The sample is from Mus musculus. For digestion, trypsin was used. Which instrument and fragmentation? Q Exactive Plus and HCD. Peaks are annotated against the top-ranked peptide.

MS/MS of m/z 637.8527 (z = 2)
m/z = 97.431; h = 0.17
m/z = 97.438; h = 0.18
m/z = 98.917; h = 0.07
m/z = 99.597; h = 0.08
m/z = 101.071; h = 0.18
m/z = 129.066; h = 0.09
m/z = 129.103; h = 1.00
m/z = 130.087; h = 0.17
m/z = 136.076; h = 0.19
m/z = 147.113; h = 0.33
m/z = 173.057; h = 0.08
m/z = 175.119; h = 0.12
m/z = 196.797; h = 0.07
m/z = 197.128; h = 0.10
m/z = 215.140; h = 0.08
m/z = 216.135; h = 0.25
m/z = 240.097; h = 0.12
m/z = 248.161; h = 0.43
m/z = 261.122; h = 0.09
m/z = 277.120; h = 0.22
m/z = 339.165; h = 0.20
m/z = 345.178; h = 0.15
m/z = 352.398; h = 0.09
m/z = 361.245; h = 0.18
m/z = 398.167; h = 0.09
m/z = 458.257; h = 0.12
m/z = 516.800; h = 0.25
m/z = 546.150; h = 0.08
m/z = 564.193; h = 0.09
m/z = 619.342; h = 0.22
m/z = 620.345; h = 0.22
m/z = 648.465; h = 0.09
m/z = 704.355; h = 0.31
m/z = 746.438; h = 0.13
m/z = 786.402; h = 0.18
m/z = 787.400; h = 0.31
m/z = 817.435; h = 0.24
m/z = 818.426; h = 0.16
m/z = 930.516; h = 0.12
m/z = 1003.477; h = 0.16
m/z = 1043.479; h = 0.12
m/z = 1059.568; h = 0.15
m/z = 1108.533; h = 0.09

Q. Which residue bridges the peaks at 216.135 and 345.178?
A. A gap of 129.043 fits glutamate (E), residue mass 129.043.

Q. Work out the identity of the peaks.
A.
* 147.113 = y1 +K
* 704.355 = y6
* 817.435 = y7 +L
* 930.516 = y8 +L
* 1059.568 = y9 +E
* 216.135 = b2 +SK
* 345.178 = b3 +E
* 458.257 = b4 +L
* 129.103 = y1-H2O
* 130.087 = y1-NH3
* 101.071 = imm. Q

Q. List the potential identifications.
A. SKELLSVENQK
Probability correct: 0.99
Lower-ranked matches: none in contention

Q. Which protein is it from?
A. CAP-Gly domain-containing linker protein 1 (Clip1, Q922J3), residues 1093 to 1103.

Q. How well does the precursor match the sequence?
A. The m/z calculates to 637.8512, so the error is +2.4 ppm.

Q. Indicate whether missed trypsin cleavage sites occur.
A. Missed cleavage count: 1; located after K2.